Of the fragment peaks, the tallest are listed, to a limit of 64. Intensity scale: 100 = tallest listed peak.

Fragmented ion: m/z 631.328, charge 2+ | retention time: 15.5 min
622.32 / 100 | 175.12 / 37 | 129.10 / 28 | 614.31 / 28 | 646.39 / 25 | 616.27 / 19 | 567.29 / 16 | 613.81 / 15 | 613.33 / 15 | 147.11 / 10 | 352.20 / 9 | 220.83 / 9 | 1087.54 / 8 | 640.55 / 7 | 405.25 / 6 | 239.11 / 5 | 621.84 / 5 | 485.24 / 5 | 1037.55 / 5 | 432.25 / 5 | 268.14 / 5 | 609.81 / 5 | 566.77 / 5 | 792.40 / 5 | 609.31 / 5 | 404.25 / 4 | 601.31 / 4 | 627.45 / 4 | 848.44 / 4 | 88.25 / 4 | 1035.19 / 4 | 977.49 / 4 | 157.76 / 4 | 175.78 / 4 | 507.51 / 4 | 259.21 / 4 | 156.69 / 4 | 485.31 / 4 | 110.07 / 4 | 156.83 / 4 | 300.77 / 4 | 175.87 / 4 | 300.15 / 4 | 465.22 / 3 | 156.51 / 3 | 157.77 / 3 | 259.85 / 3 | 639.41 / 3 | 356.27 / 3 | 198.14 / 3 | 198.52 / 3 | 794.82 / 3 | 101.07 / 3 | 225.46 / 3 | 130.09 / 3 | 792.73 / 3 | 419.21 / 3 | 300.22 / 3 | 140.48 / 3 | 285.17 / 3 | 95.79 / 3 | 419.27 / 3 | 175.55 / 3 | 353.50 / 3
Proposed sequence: QRESDITKER (prob. 99%)
Mods: none; Chemical formula: C50H88N18O20; Calculated mass: 1260.6422 Da; Explained intensity: 44%; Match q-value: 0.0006; Precursor neutral mass: 1260.641 Da
Annotated peaks: {"175.12": "y1", "432.25": "y3", "646.39": "y5", "848.44": "y7", "977.49": "y8", "567.29": "y9(2+)", "285.17": "b2", "616.27": "b5", "1087.54": "b9", "268.14": "b2-NH3", "101.07": "a1", "622.32": "precursor-H2O(2+)"}

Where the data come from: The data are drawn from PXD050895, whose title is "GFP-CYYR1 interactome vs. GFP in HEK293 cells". Sample origin: Homo sapiens. Recorded for this sample: strain: HEK293; material: cell lysate; extract: GFP-Trap affinity pull-down. Proteolysis: trypsin. Spectra from Q Exactive HF-X, fragmentation method HCD.